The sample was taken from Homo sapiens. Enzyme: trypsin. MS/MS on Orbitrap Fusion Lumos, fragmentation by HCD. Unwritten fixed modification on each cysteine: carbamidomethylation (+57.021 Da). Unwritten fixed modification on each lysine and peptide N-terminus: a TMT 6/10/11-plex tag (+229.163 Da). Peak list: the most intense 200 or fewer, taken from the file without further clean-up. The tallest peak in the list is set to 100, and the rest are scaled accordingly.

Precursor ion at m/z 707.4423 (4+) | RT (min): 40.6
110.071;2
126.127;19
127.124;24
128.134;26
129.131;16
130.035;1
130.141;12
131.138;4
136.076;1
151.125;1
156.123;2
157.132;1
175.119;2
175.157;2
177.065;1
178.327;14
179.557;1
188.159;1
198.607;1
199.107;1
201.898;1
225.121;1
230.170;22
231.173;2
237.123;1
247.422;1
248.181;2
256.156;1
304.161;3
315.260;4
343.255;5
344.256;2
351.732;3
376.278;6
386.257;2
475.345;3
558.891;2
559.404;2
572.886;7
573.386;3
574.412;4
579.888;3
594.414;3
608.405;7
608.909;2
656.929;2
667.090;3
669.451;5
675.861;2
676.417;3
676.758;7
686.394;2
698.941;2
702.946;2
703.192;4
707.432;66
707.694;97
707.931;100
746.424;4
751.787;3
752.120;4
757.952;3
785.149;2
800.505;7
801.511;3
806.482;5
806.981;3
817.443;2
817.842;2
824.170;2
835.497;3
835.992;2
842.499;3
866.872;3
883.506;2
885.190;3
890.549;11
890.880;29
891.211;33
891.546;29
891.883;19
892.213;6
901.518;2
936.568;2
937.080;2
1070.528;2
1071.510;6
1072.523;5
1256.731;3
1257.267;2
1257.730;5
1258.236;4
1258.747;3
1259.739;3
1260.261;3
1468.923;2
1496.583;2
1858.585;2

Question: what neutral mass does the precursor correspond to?
Result 2825.740 Da; calc: (m/z − 1.00728) × 4.

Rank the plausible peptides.
  AKKEAPPMEKPEVVK, probability 99%

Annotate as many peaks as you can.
[(126.127, "reporter ion"), (127.124, "reporter ion"), (128.134, "reporter ion"), (129.131, "reporter ion"), (130.141, "reporter ion"), (131.138, "reporter ion"), (230.170, "cleaved tag"), (231.173, "cleaved tag iso1"), (376.278, "y1"), (475.345, "y2"), (572.886, "b4++"), (573.386, "b4++ iso1"), (574.412, "y3"), (608.405, "b5++"), (608.909, "b5++ iso1"), (656.929, "b6++"), (676.417, "b10+++"), (702.946, "precursor-H2O++++"), (703.192, "precursor-NH3++++"), (751.787, "b12+++"), (752.120, "b12+++ iso1"), (757.952, "y9++"), (800.505, "y5"), (801.511, "y5 iso1"), (806.482, "y10++"), (806.981, "y10++ iso1"), (817.842, "b14+++"), (835.497, "b9++"), (835.992, "b9++ iso1")]

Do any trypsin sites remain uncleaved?
Yes, 2; the enzyme did not cut after K2 and K3.